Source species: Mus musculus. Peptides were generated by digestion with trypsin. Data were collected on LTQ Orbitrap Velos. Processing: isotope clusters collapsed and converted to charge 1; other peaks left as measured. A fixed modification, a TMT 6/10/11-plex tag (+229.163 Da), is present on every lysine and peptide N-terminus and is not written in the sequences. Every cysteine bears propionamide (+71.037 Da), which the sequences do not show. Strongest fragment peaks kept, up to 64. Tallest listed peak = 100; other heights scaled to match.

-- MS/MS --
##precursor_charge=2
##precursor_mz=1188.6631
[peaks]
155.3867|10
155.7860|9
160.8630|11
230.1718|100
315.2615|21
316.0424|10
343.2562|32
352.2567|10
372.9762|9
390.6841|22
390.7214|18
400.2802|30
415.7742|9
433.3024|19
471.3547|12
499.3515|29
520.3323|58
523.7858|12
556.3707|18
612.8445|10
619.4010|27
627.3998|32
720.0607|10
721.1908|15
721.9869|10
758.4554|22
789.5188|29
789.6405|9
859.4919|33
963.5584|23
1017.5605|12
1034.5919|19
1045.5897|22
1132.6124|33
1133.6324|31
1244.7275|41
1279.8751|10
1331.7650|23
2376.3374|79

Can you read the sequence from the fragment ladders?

The precursor at m/z 1188.6631 with charge 2+ has a neutral mass of 2375.312 Da.

The y ions, taken from the C-terminus, build up from water plus a proton (19.018):
y2 433.3024: +414.2846 = a gap consistent with G + K(+229.16)
y3 520.3323: +87.0299 = S
y4 619.4010: +99.0687 = V
y6 789.5188: +170.1178 = a gap consistent with A + V, or G + L/I
y7 963.5584: +174.0396 = C(+71.04)
y8 1034.5919: +71.0335 = A
y10 1244.7275: +210.1356 = a gap consistent with L/I + P
y11 1331.7650: +87.0375 = S
MH+ minus the last y ion: 1044.55 = an unassigned stretch

From a start of one proton (1.007), the b ions read from the N-terminal end:
b1 343.2562: +342.2489 = L/I with the terminal +229.16
b2 400.2802: +57.0240 = G
b3 499.3515: +99.0713 = V
b4 556.3707: +57.0192 = G
b5 627.3998: +71.0291 = A
b6 758.4554: +131.0556 = M
b7 859.4919: +101.0365 = T
b8 1045.5897: +186.0978 = W
b9 1132.6124: +87.0227 = S

Putting the steps together: LGVGAMTWS[210.1356]AC[170.1178]VS[414.2846]. This is not a full sequence. Leu and Ile weigh the same, so both are written L.

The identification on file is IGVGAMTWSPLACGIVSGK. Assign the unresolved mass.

Gap 210.1356 -> PL (210.137)
Gap 170.1178 -> GI (170.106)
Gap 414.2846 -> GK[+229.1629] (414.279)
Its calculated mass is 2375.311 Da, and the precursor gives 2375.312.

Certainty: confident, 99%
Ions assigned:
mz,ion
230.1718,whole tag
315.2615,a1
343.2562,b1
400.2802,b2
433.3024,y2
471.3547,a3
499.3515,b3
520.3323,y3
556.3707,b4
619.4010,y4
627.3998,b5
758.4554,b6
789.5188,y6
859.4919,b7
963.5584,y7
1017.5605,y8-NH3
1034.5919,y8
1045.5897,b8
1132.6124,b9
1244.7275,y10
1331.7650,y11
2376.3374,precursor